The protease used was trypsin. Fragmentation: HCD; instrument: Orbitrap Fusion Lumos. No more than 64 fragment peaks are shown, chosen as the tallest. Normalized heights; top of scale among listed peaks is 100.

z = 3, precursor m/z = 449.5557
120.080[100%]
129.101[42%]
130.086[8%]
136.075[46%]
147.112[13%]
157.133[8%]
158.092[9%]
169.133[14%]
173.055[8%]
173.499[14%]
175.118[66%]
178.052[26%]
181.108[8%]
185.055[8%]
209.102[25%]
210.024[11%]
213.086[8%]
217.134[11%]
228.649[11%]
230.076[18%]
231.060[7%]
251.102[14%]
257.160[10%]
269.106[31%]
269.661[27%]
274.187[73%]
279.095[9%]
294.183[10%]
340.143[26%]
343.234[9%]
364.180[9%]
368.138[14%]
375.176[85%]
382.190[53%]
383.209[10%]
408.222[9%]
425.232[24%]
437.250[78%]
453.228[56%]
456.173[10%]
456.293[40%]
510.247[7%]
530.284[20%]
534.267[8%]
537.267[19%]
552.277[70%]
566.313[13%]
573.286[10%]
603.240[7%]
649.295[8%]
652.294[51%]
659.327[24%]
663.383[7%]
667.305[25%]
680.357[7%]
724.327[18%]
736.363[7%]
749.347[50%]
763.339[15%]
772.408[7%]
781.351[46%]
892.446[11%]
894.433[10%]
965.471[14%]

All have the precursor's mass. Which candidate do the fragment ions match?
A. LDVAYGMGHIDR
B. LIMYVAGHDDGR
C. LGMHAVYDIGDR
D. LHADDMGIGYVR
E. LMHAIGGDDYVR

Candidate E: LMHAIGGDDYVR.

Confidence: firm
Assigned peaks: immonium Y = 136.075, y1-NH3 = 158.092, internal GD = 173.055, y1 = 175.118, internal HA-CO = 181.108, internal HA = 209.102, a2 = 217.134, internal GGD = 230.076, internal DD = 231.060, internal DY-CO = 251.102, y2-NH3 = 257.160, internal MH = 269.106, y2 = 274.187, internal DY = 279.095, internal MHA = 340.143, b3-H2O = 364.180, b3 = 382.190, a4 = 425.232, y3 = 437.250, b4 = 453.228, y4-H2O = 534.267, y4 = 552.277, b5 = 566.313, y5-H2O = 649.295, y5 = 667.305, b7 = 680.357, y6 = 724.327, y7-H2O = 763.339, y7 = 781.351, y8 = 894.433, y9 = 965.471
Likely interfering peptide: TKDDIIEFAHR (3+), giving y4 = 530.284, b5 = 573.286, y5 = 659.327, y6 = 772.408